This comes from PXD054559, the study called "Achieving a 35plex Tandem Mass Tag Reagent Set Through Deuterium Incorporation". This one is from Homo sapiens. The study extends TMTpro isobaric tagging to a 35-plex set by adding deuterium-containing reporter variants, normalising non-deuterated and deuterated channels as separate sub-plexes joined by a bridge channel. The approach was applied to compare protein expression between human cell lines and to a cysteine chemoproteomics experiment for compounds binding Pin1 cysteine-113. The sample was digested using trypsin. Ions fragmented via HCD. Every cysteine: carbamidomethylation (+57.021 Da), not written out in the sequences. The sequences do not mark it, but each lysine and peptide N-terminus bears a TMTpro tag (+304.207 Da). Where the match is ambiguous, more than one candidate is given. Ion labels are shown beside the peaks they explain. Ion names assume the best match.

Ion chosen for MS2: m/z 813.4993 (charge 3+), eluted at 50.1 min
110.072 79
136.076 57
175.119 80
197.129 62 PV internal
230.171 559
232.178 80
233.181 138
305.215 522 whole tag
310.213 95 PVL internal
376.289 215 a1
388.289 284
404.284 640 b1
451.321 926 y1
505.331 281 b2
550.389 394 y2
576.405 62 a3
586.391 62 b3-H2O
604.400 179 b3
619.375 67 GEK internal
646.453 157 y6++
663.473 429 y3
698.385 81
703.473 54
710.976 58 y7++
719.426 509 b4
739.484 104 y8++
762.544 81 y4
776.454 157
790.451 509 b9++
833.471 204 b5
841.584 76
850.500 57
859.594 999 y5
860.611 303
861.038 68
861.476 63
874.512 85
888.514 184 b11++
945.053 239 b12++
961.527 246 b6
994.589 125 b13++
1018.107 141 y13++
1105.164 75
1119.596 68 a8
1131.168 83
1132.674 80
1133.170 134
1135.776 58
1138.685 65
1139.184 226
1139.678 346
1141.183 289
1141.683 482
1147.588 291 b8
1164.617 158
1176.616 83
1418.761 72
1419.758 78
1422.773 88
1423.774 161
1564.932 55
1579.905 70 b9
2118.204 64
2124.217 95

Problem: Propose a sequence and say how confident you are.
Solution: VTVDNQGEKPVLVK - confident, 99%

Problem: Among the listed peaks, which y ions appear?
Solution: y1, y2, y3, y4, y5, y6, y7, y8 and y13.

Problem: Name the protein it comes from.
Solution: Pogo transposable element with KRAB domain (POGK, Q9P215), residues 376 to 389.

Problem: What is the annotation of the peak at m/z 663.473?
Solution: That's y3 at m/z 663.473, in other words the last 3 residues (LVK), charge 1+.

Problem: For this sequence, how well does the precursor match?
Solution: Using the theoretical m/z of 813.4981, one obtains an error of +1.4 ppm.